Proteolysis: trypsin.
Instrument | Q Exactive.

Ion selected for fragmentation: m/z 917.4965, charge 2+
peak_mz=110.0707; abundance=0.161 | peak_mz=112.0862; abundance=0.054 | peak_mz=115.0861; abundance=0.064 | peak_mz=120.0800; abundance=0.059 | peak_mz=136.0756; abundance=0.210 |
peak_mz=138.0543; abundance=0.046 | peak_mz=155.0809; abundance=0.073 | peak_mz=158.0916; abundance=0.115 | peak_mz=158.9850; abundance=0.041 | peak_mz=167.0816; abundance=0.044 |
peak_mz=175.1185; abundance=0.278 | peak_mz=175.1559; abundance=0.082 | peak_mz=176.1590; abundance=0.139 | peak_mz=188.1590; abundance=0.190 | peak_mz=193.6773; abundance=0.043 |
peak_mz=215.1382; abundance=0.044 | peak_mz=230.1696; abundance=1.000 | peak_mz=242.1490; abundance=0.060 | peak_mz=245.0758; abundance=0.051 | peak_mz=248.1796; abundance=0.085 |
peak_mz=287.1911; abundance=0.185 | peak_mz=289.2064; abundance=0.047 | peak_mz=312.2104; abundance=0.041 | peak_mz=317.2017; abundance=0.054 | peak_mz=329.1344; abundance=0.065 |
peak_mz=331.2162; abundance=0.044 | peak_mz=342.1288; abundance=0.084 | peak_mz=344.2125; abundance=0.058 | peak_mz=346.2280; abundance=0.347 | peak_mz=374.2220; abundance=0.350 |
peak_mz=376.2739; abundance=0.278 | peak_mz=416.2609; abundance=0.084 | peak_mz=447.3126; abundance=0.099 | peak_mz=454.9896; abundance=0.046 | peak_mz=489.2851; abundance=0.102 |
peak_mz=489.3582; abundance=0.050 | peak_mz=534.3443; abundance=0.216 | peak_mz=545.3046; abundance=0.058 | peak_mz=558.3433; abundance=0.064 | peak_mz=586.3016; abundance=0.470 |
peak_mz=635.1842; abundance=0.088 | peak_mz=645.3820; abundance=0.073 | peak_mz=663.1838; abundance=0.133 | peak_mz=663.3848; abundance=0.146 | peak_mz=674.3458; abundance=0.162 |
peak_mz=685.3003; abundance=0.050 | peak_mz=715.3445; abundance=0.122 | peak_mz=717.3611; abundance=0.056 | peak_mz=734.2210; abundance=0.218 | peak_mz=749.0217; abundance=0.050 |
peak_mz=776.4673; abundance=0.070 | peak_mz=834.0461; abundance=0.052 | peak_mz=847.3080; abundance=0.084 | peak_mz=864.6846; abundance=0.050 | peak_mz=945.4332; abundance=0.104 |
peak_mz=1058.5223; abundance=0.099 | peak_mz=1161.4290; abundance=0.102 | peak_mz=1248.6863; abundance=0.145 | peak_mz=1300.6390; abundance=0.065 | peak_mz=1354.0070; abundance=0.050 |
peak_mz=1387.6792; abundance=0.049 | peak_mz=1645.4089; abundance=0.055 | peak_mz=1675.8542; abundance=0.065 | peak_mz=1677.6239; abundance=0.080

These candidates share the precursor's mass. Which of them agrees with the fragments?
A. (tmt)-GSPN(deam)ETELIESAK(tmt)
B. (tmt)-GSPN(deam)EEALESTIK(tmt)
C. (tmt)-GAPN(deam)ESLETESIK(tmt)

A, namely (tmt)-GSPN(deam)ETELIESAK(tmt).

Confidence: 99%
Assignments: 376.27 = y1, 447.31 = y2, 534.34 = y3, 663.38 = y4, 776.47 = y5, 1248.69 = y9, 287.19 = b1, 374.22 = b2, 586.30 = b4, 715.34 = b5, 945.43 = b7, 1058.52 = b8, 1300.64 = b10, 1387.68 = b11, 645.38 = y4-H2O, 346.23 = a2, 342.13 = int. PN(deam)E, 685.30 = int. PN(deam)ETEL, 230.17 = intact tag